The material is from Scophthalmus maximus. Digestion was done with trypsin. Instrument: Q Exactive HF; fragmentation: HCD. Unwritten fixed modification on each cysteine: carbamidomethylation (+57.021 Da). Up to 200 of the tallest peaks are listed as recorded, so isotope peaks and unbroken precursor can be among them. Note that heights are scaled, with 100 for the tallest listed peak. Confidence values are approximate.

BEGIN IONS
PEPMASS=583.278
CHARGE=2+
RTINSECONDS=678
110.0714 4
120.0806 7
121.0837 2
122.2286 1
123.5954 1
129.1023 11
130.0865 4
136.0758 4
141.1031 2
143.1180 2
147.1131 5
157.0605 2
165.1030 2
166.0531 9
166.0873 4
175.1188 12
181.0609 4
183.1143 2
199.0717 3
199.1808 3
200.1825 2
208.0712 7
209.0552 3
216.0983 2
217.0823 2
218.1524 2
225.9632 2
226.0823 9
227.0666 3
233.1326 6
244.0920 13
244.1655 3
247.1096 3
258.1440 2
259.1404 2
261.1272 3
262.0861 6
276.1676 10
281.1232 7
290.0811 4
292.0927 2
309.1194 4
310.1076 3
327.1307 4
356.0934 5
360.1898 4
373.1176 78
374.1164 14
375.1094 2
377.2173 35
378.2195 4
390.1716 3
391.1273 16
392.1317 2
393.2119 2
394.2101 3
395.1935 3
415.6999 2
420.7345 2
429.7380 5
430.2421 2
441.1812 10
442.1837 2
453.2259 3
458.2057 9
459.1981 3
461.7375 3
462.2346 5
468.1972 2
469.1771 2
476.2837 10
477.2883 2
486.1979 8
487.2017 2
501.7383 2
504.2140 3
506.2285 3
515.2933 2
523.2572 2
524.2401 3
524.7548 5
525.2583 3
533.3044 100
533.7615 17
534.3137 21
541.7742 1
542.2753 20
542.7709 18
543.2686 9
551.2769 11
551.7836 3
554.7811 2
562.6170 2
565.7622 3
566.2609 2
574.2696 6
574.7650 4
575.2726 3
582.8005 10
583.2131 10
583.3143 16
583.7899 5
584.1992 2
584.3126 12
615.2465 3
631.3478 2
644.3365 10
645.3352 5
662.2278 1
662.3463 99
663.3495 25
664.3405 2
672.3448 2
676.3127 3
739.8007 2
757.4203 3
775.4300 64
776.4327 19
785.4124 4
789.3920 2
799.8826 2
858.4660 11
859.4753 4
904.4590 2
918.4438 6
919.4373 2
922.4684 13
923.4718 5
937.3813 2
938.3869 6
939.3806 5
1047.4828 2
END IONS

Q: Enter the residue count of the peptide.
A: 10 residues long.

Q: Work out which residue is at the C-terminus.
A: R, that is, arginine.

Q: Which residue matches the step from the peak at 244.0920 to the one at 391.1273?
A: Observed difference: 147.0353. Matching residue: methionine (M) with oxidation. Residue mass: 147.0354.

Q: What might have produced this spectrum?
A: ENM[Oxidation]LEGVTTR (firm)

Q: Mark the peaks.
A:
175.1188: y1
276.1676: y2
377.2173: y3
476.2837: y4
533.3044: y5
662.3463: y6
775.4300: y7
922.4684: y8
461.7375: y8++
244.0920: b2
391.1273: b3
504.2140: b4
259.1404: y2-NH3
360.1898: y3-NH3
515.2933: y5-H2O
644.3365: y6-H2O
757.4203: y7-H2O
858.4660: y8-CH4SO
904.4590: y8-H2O
429.7380: y8-CH4SO++
453.2259: y8-NH3++
226.0823: b2-H2O
227.0666: b2-NH3
327.1307: b3-CH4SO
373.1176: b3-H2O
486.1979: b4-H2O
615.2465: b5-H2O
216.0983: a2
551.2769: parent-CH4SO++
574.2696: parent-H2O++
233.1326: int(M[Oxidation]L-CO)
258.1440: int(GVT)
261.1272: int(M[Oxidation]L)
262.0861: int(NM[Oxidation])
390.1716: int(M[Oxidation]LE)
378.2195: y3 13C
392.1317: b3 13C
430.2421: y8-CH4SO++ 13C
477.2883: y4 13C
487.2017: b4-H2O 13C
551.7836: parent-CH4SO++ 13C
645.3352: y6-H2O 13C
663.3495: y6 13C
776.4327: y7 13C
859.4753: y8-CH4SO 13C
923.4718: y8 13C

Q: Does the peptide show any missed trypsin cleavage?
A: None were missed.

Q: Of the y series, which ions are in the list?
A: y1, y2, y3, y4, y5, y6, y7 and y8.

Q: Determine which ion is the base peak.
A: It is y5 at m/z 533.3044: the last 5 residues (GVTTR), charge 1+.